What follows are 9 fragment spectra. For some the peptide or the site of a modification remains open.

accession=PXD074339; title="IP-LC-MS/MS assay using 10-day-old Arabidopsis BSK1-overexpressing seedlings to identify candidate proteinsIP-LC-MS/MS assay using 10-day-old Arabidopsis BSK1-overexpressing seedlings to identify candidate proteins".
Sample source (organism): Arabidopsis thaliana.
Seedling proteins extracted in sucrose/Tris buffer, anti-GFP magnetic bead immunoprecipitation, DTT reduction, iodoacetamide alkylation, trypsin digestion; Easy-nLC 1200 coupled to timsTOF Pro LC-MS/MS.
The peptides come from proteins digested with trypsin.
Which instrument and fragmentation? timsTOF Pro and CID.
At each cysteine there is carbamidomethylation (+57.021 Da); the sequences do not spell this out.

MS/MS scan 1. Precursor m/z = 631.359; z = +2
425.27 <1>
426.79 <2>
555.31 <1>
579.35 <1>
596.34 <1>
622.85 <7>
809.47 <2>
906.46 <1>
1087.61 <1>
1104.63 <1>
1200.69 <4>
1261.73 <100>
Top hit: RLTSHLELHR
Assignment confidence: 60%
Other candidates: something else 40%
Neutral mass: 1260.703 Da
Fragment assignments: 425.27 y3; 622.85 prec-17^2+; 1087.61 b9

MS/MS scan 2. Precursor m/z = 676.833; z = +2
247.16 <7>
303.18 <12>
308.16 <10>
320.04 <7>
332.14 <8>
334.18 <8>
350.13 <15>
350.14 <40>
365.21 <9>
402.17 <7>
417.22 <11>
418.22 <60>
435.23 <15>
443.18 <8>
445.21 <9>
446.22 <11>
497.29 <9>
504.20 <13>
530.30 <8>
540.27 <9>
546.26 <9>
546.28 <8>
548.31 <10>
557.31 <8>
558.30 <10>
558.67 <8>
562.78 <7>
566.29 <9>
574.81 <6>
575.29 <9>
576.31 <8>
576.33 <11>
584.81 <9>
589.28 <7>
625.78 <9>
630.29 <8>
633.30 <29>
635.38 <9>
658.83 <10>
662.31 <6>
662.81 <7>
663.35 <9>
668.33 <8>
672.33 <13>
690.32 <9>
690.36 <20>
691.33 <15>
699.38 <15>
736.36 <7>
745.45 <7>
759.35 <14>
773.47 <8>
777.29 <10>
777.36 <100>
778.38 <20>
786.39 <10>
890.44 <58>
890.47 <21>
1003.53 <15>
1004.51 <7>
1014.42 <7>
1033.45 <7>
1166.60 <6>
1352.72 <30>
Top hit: EGYLLSGSQDQR
Assignment confidence: 90%
Formula: C56H89N17O22
Bonds covered: 8 of 11
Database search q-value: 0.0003
Neutral mass: 1351.651 Da
Fragment assignments: 303.18 y2; 334.18 internal GYL; 350.13 b3; 445.21 b4-18; 546.26 y4; 558.30 b5-18; 575.29 y10-17^2+; 576.31 b5; 633.30 y5; 663.35 b6; 690.32 y6; 759.35 y7-18; 777.36 y7; 890.44 y8; 1003.53 y9; 1033.45 b10-17; 1166.60 y10

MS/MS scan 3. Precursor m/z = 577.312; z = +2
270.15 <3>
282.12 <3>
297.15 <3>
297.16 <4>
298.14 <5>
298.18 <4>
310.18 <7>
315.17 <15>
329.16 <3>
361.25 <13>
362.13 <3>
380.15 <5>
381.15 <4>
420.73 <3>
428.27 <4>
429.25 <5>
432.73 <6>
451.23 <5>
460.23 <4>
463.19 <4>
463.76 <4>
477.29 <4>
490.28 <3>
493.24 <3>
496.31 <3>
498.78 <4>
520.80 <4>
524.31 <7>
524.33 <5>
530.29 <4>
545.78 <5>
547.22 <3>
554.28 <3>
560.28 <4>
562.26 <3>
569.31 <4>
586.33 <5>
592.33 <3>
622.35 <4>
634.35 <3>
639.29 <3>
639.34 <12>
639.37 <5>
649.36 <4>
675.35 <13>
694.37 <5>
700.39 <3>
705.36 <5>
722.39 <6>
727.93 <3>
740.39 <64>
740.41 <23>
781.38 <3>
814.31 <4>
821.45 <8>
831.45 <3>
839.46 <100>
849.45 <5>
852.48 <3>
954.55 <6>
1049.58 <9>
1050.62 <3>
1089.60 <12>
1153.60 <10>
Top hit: NSLVTDYTLK
Assignment confidence: 99%
Formula: C51H84N12O18
Bonds covered: 5 of 9
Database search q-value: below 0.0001
Neutral mass: 1152.609 Da
Fragment assignments: 297.15 b3-18; 298.14 b3-17; 315.17 b3; 361.25 y3; 380.15 internal TDY; 493.24 internal DYTL; 524.31 y4; 639.34 y5; 740.39 y6; 821.45 y7-18; 839.46 y7

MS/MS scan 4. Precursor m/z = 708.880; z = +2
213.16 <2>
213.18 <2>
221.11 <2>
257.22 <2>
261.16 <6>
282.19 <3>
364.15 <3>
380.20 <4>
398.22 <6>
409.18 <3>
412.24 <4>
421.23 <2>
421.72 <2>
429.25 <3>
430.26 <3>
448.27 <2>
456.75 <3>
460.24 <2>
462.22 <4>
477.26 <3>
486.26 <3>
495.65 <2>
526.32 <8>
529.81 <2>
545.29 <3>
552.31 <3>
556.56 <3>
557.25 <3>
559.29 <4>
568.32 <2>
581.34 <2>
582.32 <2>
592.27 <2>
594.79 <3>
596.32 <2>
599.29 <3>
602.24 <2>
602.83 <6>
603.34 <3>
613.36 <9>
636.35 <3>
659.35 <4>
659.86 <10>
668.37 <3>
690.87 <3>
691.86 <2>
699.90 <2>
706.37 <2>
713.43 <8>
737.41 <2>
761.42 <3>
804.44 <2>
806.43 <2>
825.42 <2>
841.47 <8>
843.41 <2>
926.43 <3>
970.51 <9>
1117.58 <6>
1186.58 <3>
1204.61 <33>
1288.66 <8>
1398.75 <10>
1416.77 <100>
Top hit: VLSFEEVSKHNK
Assignment confidence: 99%
Formula: C63H101N17O20
Bonds covered: 9 of 11
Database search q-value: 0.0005
Protein match: Cytochrome b5 isoform E (CYTB5-E, Q42342)
Neutral mass: 1415.745 Da
Fragment assignments: 213.16 b2; 261.16 y2; 364.15 internal SFE; 380.20 y3-18; 398.22 y3; 412.24 y7-18^2+; 421.23 y7^2+; 429.25 b4-18; 526.32 y4; 559.29 y9^2+; 596.32 y5-17; 613.36 y5; 659.35 y11^2+; 841.47 y7; 970.51 y8; 1117.58 y9; 1186.58 y10-18; 1204.61 y10

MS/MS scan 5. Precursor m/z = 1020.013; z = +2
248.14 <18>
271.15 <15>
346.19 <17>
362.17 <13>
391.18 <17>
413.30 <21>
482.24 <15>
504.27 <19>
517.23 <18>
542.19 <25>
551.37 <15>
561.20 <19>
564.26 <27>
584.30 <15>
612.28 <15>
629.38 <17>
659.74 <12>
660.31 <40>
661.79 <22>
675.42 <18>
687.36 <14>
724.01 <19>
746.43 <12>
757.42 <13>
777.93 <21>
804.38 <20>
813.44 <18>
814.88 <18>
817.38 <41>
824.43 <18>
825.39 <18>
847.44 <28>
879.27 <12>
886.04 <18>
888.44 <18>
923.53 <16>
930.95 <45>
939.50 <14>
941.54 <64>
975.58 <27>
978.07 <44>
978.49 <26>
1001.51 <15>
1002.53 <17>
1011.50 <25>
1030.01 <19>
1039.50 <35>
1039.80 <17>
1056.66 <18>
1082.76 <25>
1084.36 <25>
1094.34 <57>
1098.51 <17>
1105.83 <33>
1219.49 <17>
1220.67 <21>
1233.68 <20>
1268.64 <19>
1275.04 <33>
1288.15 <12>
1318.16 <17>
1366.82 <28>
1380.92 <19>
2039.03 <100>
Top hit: VFTDTFNCLPVAAVIDEK
Assignment confidence: 90%
Formula: C92H143N21O29S
Bonds covered: 5 of 17
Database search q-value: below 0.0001
Neutral mass: 2038.011 Da
Fragment assignments: 391.18 y3; 504.27 y4; 564.26 b5; 825.39 b7; 888.44 y16-17^2+; 923.53 y9-18; 941.54 y9; 1011.50 prec-17^2+; 1098.51 b9; 2039.03 prec

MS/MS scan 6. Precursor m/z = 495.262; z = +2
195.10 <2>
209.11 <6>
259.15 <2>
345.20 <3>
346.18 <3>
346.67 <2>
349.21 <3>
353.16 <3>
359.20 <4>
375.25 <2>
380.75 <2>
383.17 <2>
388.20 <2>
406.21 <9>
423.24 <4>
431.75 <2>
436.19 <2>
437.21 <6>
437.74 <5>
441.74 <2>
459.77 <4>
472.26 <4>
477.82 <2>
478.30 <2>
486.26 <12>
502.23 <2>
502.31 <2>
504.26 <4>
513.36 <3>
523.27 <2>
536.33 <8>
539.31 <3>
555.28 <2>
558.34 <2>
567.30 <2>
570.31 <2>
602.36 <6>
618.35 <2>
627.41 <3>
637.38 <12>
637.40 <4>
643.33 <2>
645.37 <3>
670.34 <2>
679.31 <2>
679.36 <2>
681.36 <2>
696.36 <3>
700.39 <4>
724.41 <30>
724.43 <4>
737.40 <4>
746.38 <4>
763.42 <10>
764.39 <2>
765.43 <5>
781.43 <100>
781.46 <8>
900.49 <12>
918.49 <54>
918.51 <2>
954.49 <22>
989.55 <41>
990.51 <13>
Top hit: AHGSTLFTR
Assignment confidence: 99%
Formula: C43H68N14O13
Bonds covered: 6 of 8
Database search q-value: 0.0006
Neutral mass: 988.509 Da
Fragment assignments: 353.16 b4; 359.20 internal GSTL; 406.21 y3-17; 423.24 y3; 486.26 prec-18^2+; 536.33 y4; 567.30 b6; 637.38 y5; 696.36 b7-18; 724.41 y6; 763.42 y7-18; 781.43 y7; 900.49 y8-18; 918.49 y8

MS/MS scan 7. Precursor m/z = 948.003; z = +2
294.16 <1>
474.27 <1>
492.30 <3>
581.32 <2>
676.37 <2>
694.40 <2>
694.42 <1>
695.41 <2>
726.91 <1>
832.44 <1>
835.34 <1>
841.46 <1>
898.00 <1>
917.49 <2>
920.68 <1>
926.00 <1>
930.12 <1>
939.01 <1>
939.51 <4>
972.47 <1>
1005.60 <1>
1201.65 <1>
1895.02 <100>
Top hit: TLGATHIVNAAKEDAVER
Assignment confidence: 60%
Other candidates: something else 40%
Neutral mass: 1893.991 Da
Fragment assignments: 474.27 y4; 676.37 b7-18; 694.40 b7; 832.44 y16-17^2+; 917.49 y8; 939.01 prec-18^2+; 939.51 prec-17^2+

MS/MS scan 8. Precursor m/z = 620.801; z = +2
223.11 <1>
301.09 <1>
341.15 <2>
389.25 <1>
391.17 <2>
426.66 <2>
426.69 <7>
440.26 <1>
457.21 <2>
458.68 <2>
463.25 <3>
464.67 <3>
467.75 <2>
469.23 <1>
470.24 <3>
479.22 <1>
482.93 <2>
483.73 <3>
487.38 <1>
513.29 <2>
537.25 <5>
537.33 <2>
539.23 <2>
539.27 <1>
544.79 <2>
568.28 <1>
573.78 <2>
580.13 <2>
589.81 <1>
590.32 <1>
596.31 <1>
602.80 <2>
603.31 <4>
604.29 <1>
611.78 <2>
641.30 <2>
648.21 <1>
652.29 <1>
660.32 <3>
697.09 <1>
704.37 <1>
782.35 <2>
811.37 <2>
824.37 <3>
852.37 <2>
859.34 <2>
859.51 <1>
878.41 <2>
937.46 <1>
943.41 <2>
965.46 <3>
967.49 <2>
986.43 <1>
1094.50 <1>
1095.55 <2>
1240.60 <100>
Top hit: GRAHDDEAIEK
Assignment confidence: 90%
Formula: C50H81N17O20
Bonds covered: 6 of 10
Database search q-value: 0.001
Protein match: DNA-directed RNA polymerase II subunit 4 (NRPB4, O48890)
Neutral mass: 1239.587 Da
Fragment assignments: 389.25 y3; 391.17 b7^2+; 426.69 b8^2+; 537.25 b5; 539.23 b10-17^2+; 652.29 b6; 704.37 y6; 852.37 b8; 937.46 a9; 965.46 b9; 1094.50 b10; 1240.60 prec

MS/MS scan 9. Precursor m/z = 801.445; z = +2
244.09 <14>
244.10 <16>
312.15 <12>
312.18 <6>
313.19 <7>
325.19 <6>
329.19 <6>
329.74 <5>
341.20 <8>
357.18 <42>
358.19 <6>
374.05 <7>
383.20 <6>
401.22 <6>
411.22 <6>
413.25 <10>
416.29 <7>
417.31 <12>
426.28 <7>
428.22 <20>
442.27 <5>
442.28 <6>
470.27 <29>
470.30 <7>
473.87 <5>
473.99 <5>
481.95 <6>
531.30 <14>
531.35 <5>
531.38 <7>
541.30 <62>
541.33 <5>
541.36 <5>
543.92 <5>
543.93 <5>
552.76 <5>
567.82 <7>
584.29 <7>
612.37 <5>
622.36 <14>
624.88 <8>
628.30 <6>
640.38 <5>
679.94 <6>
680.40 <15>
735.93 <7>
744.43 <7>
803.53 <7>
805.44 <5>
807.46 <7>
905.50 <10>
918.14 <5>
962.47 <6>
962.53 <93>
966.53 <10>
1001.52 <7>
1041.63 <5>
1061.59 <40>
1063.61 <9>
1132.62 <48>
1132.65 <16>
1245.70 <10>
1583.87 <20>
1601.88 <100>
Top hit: DGALLAVGTLCDKLR
Assignment confidence: 90%
Formula: C68H120N20O22S
Bonds covered: 7 of 14
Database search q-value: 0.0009
Neutral mass: 1600.875 Da
Fragment assignments: 244.09 b3; 357.18 b4; 416.29 y3; 442.27 a5; 470.27 b5; 531.30 y9^2+; 541.30 b6; 622.36 b7-18; 640.38 b7; 905.50 y7; 962.53 y8; 1061.59 y9; 1132.62 y10; 1245.70 y11; 1601.88 prec